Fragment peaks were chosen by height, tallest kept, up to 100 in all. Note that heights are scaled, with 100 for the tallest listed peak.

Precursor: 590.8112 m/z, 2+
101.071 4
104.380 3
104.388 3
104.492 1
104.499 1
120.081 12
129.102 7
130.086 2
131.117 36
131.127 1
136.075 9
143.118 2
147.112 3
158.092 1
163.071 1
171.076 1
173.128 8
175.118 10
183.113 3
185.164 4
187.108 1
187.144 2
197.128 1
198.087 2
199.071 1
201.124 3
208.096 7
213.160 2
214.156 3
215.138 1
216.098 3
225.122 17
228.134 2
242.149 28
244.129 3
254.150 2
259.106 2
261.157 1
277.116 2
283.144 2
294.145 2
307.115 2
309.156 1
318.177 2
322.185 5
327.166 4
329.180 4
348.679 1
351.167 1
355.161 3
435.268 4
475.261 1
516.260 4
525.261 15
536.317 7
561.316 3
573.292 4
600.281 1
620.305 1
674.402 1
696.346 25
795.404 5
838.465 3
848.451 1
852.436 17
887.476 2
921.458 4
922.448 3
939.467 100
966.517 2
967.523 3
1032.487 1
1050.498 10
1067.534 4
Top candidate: LQSGVC[Carbamidomethyl]TLFR [firm]
PTMs: carbamidomethylation on C6 | Calculated mass: 1179.6070 Da | Cleavages seen: 8 of 9 | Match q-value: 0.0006 | Protein: Aspartate--tRNA ligase, cytoplasmic 1 (aspS1, Q75JQ1) | Protein positions: 271-280 | Taxon: Dictyostelium discoideum | Neutral mass: 1179.608 Da
Matched peaks: 175.118 = y1, 322.185 = y2, 435.268 = y3, 536.317 = y4, 696.346 = y5, 348.679 = y5++, 852.436 = y7, 939.467 = y8, 1067.534 = y9, 242.149 = b2, 329.180 = b3, 158.092 = y1-NH3, 921.458 = y8-H2O, 922.448 = y8-NH3, 1050.498 = y9-NH3, 525.261 = y9-H2O++, 225.122 = b2-NH3, 214.156 = a2, 187.144 = TL-CO internal, 197.128 = TL-H2O internal, 198.087 = QS-H2O internal, 215.138 = TL internal, 216.098 = QS internal, 244.129 = SGV internal, 261.157 = LF internal, 101.071 = Imm-Q, 120.081 = Imm-F

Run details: Species listed for the study: Dictyostelium discoideum and Salmonella enterica subsp. enterica serovar Typhimurium str. 14028S. Vacuole-enriched fractions run on NuPAGE 4-12% gel, each lane cut into 10 slices, reduced, alkylated, in-gel trypsin digestion, C18 desalting; nano-LC (EASY-nLC 1000, 15 cm C18, 30 min gradient) on Q Exactive Plus, DDA top-10 HCD. The sample: fraction: gel slice 4. Enzymatic digestion was performed using trypsin. The technique used to fragment the peptides was HCD.